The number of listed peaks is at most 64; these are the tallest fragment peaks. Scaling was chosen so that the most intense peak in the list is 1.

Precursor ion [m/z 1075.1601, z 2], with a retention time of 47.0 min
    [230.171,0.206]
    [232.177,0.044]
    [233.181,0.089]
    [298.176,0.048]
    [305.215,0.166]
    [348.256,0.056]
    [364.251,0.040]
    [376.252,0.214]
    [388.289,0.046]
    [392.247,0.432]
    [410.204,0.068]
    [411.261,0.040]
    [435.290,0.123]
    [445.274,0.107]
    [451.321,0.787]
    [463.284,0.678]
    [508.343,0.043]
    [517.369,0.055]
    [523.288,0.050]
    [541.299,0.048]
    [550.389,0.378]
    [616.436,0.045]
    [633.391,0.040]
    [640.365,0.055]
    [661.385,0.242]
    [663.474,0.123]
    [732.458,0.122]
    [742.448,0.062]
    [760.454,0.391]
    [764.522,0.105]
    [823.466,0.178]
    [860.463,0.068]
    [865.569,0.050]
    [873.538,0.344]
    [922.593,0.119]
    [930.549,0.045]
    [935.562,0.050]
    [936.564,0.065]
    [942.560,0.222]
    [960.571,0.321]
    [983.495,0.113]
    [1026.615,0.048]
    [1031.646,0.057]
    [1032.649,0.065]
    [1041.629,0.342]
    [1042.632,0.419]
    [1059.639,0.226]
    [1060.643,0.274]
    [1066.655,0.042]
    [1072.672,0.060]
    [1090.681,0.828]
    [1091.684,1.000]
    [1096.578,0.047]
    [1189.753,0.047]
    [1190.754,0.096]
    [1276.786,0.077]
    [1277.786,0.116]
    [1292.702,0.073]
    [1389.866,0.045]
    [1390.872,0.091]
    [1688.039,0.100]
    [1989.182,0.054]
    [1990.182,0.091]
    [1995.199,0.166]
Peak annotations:
- 298.176: internal PTV
- 305.215: cleaved tag
- 364.251: a(1)
- 392.247: b(1)
- 411.261: internal PTVL
- 435.290: a(2)
- 445.274: b(2)-H2O
- 451.321: y(1)
- 463.284: b(2)
- 541.299: internal PAGTTI
- 550.389: y(2)
- 633.391: a(4)
- 661.385: b(4)
- 663.474: y(3)
- 732.458: a(5)
- 742.448: b(5)-H2O
- 760.454: b(5)
- 764.522: y(4)
- 865.569: y(5)
- 873.538: b(6)
- 922.593: y(6)
- 942.560: b(7)-H2O
- 960.571: b(7)
- 1031.646: a(8)
- 1032.649: a(8)+i
- 1041.629: b(8)-H2O
- 1042.632: b(8)-H2O+i
- 1059.639: b(8)
- 1060.643: b(8)+i
- 1066.655: precursor-NH3^2
- 1072.672: y(8)-H2O
- 1090.681: y(8)
- 1091.684: y(8)+i
- 1189.753: y(9)
- 1276.786: y(10)
- 1277.786: y(10)+i
- 1389.866: y(11)
Rank 1: [TMTpro]-SAPTVLSVPAGTTIVK[TMTpro]
ID confidence: 99%
PTMs: a TMTpro tag on the N-terminus and a TMTpro tag on K16; Monoisotopic mass: 2148.3015 Da; Precursor error: +1.9 ppm; Share of listed intensity explained: 79%; Backbone bonds with an ion: 13 of 15; Source protein: Host cell factor 1 (HCFC1, P51610); Location: 563-578; Species: Homo sapiens; Measured neutral mass: 2148.306 Da; Cleavage: one end was not made by the enzyme; Residues whose order the peaks leave open: P3-T4, P9-A10

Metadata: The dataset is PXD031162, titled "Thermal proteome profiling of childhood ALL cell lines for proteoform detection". The sample was prepared from Homo sapiens. Sample details: material: cells; health: childhood B cell precursor acute lymphoblastic leukemia; extract: soluble protein after heat treatment; fraction: 57. Proteolysis was carried out with trypsin. Instrument: Q Exactive HF, HCD.